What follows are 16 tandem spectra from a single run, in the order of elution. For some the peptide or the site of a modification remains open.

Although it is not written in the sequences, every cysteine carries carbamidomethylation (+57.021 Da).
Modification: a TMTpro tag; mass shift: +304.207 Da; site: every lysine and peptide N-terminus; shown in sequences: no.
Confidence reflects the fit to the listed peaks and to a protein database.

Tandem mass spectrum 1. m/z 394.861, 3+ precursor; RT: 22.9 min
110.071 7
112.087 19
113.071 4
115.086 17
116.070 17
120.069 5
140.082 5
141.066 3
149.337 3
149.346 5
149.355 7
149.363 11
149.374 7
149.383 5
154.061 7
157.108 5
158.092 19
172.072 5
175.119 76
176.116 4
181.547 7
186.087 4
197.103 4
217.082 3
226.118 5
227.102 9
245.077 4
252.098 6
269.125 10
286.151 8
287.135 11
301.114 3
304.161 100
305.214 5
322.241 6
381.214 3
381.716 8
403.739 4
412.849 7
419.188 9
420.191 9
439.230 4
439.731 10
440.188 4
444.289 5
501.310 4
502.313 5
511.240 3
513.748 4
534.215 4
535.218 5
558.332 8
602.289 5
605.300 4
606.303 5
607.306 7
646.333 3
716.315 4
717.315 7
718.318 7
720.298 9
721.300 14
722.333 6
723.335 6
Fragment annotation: none made
Best hit: unknown

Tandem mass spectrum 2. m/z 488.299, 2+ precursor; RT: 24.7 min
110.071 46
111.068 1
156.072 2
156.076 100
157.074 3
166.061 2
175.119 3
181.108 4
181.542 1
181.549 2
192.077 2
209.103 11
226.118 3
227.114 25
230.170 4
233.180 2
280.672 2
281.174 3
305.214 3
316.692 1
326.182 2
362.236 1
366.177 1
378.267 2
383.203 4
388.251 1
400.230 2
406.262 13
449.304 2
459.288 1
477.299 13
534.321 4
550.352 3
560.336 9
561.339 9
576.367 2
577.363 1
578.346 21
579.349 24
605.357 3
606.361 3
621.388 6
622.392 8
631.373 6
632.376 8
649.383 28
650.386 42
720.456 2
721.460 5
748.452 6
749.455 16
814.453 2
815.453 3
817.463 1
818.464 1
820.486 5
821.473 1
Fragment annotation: none made
Best hit: no peptide assigned

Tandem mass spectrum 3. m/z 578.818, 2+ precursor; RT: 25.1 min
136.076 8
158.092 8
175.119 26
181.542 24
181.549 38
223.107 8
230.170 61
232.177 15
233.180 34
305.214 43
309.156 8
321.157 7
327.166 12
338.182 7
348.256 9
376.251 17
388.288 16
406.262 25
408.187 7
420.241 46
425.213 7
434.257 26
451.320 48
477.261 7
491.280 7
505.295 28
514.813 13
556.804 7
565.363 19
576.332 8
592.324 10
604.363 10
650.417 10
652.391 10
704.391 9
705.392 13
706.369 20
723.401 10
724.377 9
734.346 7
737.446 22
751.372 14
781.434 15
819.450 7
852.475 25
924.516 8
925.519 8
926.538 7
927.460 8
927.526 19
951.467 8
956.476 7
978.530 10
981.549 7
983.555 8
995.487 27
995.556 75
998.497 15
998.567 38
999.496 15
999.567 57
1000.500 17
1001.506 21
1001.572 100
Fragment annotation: 175.12 y1, 338.18 y2, 425.21 y3, 751.37 y6, 406.26 b1, 604.36 b3, 819.45 b5, 158.09 y1-NH3, 321.16 y2-NH3, 408.19 y3-NH3, 734.35 y6-NH3, 136.08 Y immonium, 305.21 intact tag
Best hit: TPTQSYR [moderate]

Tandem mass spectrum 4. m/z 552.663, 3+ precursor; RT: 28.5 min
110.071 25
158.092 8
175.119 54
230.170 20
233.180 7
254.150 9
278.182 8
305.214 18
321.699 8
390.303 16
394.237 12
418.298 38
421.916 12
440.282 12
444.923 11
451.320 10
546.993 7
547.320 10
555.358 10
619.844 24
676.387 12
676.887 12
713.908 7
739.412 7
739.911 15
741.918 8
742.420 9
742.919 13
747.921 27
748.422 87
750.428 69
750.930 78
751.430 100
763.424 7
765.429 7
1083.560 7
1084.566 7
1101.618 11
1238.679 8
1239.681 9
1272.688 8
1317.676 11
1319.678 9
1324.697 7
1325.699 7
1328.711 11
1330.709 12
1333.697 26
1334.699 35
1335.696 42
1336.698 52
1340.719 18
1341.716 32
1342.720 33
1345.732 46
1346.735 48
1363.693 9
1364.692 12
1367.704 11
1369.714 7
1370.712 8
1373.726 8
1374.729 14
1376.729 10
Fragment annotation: none made
Best hit: unidentified

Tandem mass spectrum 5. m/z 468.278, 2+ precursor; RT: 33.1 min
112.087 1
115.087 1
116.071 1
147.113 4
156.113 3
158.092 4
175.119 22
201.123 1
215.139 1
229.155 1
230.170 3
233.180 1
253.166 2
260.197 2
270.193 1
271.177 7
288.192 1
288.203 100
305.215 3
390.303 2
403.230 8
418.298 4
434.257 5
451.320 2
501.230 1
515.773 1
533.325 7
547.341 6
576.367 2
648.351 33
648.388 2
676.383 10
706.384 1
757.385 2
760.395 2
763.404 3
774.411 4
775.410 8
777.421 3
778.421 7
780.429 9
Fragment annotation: none made
Best hit: no confident match

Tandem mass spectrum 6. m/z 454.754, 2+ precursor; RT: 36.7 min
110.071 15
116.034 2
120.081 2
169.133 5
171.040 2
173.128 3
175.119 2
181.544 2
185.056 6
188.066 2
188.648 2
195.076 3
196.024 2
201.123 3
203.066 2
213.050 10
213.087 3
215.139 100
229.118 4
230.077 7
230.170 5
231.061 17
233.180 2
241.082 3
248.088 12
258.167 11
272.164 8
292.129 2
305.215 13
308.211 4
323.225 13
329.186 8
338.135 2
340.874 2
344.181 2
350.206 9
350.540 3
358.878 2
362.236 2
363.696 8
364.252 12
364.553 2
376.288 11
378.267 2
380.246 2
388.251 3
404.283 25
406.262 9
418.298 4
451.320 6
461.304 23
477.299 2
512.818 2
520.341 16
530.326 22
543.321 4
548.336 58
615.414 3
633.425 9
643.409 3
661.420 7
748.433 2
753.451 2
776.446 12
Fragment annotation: none made
Best hit: unassigned

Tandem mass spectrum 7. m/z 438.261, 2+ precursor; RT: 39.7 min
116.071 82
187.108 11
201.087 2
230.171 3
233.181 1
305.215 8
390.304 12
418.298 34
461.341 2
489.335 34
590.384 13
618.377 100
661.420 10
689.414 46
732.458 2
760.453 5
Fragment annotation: none made
Best hit: no confident match

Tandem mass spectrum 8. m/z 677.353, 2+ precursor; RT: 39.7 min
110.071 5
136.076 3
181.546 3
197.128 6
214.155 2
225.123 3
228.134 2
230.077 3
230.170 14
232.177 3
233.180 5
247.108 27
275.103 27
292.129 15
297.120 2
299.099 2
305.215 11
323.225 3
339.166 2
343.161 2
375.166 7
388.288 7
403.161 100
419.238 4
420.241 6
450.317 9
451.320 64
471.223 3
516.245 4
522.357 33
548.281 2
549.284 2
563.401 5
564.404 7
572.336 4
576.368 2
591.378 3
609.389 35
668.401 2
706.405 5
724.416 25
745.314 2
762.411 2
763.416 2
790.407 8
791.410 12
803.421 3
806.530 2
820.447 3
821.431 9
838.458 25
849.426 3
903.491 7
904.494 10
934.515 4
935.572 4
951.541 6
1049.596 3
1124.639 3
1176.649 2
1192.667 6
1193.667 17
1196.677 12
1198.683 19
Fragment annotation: none made
Best hit: no confident match

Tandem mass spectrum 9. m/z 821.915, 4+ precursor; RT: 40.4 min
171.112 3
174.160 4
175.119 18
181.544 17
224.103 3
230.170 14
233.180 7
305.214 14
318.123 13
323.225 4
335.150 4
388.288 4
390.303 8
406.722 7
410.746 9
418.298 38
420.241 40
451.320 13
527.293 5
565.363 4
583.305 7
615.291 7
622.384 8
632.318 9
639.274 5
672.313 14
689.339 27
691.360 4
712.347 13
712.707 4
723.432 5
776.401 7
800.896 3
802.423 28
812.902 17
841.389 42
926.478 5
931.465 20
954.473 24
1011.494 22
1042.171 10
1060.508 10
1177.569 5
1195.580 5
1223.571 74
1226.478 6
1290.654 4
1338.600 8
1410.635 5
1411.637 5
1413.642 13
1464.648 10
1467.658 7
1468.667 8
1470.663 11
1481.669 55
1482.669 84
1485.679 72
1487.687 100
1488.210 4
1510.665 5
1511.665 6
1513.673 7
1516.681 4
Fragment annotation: 175.12 y1, 527.29 y5, 406.72 y7²⁺, 691.36 b4, 305.21 intact tag
Best hit: ADAELCADKEEQFELDREPTPGR [low]
Likely co-fragmented peptide: DYEEIGPSICR, charge 2, m/z 821.91; its peaks: 335.15 y2, 583.31 b2, 632.32 y5, 689.34 y6, 712.35 b3, 802.42 y7, 841.39 b4, 931.47 y8, 954.47 b5, 1011.49 b6, 1060.51 y9, 1195.58 b8, 1223.57 y10

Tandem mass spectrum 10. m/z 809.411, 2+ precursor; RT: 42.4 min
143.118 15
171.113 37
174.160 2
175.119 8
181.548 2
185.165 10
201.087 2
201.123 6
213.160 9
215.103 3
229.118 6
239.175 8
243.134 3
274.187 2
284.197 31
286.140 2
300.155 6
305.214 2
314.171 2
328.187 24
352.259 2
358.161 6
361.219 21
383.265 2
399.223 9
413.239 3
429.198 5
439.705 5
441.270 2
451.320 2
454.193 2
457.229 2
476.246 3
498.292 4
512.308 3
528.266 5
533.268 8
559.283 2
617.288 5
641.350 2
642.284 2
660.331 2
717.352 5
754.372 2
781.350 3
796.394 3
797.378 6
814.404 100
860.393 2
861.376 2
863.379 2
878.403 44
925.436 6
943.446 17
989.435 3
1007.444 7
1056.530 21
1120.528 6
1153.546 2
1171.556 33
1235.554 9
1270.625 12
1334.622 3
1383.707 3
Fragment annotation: none made
Best hit: not identified

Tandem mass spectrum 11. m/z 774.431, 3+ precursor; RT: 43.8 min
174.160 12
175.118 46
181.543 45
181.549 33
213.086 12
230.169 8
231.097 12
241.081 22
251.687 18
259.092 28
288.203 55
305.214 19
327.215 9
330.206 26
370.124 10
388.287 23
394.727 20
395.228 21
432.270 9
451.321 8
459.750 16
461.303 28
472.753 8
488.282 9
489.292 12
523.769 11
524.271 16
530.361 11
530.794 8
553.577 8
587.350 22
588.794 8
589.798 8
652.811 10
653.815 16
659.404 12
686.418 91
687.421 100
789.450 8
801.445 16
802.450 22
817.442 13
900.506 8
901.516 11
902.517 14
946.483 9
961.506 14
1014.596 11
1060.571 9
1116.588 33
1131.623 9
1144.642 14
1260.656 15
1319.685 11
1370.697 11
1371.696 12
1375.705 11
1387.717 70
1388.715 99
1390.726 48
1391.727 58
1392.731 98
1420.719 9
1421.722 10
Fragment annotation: none made
Best hit: unassigned
Part of the spectrum fits: QGLETEVAELR, charge 2, m/z 774.93; its peaks: 175.12 y1, 288.20 y2, 488.28 y4, 587.35 y5, 817.44 y7, 946.48 y8, 1116.59 y10

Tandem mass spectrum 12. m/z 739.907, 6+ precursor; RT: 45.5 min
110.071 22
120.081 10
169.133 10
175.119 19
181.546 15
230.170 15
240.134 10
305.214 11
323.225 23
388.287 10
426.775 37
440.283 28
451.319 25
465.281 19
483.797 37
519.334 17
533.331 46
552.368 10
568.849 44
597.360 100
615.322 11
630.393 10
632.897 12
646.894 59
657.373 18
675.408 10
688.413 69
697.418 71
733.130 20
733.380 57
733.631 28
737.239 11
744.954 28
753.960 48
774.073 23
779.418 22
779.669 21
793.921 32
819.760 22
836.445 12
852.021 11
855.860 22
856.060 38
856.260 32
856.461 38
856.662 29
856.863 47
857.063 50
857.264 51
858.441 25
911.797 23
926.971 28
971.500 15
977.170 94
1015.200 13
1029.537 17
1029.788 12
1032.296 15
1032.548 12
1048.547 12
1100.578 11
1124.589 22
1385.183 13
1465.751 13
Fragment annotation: none made
Best hit: no confident match

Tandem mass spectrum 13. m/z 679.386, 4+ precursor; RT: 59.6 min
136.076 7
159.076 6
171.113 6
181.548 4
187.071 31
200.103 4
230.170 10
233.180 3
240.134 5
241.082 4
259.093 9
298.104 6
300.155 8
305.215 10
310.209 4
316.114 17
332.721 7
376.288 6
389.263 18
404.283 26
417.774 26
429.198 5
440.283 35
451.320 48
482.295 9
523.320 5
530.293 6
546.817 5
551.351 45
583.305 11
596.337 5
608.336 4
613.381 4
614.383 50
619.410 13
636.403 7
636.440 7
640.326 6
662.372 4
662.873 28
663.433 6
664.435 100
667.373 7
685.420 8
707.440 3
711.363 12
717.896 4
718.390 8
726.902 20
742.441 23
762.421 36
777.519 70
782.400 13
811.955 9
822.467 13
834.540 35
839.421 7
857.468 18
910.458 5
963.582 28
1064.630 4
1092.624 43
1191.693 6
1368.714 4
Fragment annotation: none made
Best hit: no reliable match

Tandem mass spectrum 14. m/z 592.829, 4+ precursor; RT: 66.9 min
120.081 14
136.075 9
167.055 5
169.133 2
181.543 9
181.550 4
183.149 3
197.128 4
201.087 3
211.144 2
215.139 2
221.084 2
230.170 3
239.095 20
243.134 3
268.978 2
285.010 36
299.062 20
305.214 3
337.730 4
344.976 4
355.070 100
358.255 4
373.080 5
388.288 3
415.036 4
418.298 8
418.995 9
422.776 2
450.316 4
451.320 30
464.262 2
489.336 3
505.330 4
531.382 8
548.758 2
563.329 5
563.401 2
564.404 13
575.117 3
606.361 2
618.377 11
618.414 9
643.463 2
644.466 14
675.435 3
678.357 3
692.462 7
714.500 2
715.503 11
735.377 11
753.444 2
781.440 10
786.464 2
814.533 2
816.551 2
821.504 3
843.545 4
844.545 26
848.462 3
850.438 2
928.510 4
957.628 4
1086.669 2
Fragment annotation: none made
Best hit: unassigned

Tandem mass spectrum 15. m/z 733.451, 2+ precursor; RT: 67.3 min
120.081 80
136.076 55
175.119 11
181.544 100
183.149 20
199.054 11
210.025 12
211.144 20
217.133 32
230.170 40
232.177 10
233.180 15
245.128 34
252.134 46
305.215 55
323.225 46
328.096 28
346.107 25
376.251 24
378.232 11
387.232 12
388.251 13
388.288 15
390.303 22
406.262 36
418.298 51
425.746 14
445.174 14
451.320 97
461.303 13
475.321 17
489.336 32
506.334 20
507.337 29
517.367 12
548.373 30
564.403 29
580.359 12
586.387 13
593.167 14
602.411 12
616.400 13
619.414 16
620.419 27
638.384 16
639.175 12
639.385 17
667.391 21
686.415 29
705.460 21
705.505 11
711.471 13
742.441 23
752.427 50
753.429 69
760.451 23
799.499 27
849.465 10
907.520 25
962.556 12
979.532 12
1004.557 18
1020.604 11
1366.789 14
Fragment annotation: none made
Best hit: no peptide assigned

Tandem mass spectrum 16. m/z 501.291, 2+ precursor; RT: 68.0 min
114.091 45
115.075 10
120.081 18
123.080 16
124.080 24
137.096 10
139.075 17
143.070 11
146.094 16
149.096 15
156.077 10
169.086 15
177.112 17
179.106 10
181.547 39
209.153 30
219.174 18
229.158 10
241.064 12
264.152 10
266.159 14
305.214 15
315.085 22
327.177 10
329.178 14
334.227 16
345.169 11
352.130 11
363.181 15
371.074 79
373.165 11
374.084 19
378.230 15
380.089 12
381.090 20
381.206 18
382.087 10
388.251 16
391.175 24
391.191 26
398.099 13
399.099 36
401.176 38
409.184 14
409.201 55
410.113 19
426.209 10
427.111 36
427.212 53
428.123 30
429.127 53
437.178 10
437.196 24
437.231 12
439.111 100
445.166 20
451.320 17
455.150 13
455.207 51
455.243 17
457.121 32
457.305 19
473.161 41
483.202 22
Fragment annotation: none made
Best hit: not identified

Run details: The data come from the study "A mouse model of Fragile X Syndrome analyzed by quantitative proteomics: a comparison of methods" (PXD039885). In terms of species, the sample is from Mus musculus. The peptides come from proteins digested with trypsin. The fragmentation method was HCD, and the measurements were made on Orbitrap Eclipse.